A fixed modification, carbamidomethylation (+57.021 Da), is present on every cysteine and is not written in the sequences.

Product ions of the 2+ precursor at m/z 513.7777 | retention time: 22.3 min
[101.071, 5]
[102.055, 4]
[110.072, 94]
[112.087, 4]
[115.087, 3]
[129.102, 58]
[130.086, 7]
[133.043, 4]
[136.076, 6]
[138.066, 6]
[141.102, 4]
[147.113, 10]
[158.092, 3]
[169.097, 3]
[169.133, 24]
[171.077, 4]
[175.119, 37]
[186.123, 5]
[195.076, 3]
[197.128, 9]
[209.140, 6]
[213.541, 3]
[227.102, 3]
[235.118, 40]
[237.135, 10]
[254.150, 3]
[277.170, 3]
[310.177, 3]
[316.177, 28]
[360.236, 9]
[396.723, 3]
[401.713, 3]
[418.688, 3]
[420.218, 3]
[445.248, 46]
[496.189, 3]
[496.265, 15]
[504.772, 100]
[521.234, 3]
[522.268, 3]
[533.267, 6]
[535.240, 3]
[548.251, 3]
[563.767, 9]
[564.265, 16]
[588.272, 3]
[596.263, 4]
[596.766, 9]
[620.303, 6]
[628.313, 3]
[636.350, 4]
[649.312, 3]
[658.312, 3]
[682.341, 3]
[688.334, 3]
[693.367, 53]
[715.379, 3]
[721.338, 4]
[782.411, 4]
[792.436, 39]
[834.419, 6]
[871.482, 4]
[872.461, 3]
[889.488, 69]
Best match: HPVGFEGKR [very strong]
Modifications: none | Theoretical neutral mass: 1025.5407 Da | Explained intensity: 70% | Bond coverage: 6 of 8 | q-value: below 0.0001 | Source protein: Dimethylaniline monooxygenase [N-oxide-forming] 2 (Fmo2, Q8K2I3) | Protein positions: 178-186 | Protein's organism: Mus musculus | Residues whose order the peaks leave open: F5-E6, G7-K8
What each peak is: imm. E 102.055; imm. H 110.072; imm. R-NH3 112.087; y1-NH3 158.092; int PV-CO 169.133; y1 175.119; int GK 186.123; int PV 197.128; b2 235.118; int PVG 254.150; b3-H2O 316.177; y3 360.236; y7++ 396.723; y8++ 445.248; p-H2O++ 504.772; y5 636.350; b6-H2O 649.312; y6 693.367; y7 792.436; b8-H2O 834.419; y8-H2O 871.482; y8-NH3 872.461; y8 889.488

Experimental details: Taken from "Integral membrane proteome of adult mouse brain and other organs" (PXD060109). Sample from Mus musculus. Sample details: genotype: wild type; material: lung; extract: integral membrane fraction (carbonate-extracted); time: adult. Digest: trypsin.